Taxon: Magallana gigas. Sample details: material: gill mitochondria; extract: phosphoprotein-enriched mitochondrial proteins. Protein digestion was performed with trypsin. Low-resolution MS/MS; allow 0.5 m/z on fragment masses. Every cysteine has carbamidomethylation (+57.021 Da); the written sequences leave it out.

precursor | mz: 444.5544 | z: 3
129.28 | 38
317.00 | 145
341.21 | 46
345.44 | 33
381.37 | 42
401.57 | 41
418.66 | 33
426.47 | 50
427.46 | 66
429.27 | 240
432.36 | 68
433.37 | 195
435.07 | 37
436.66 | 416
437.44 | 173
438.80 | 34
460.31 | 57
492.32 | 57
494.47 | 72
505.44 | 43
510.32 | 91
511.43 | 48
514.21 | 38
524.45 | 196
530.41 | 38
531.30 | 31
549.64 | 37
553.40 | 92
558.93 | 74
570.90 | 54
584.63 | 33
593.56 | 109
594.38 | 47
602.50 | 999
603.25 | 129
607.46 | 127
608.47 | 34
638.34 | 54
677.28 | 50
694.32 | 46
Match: KSEDAYKEAYK
Reliability: 99%
PTMs: none; Formula: C59H90N14O21; Monoisotopic mass: 1330.6405 Da; Error: +0.7 ppm; Precursor neutral mass: 1330.641 Da; Order not fixed by the main ion series: A5-Y6, A9-K11
What each peak is:
381.37,y3
436.66,y7^2
460.31,b4
492.32,y4-18
494.47,y8^2
510.32,y4
558.93,y9^2
593.56,b10^2 or y10-18^2
602.50,y10^2
638.34,y5
694.32,b6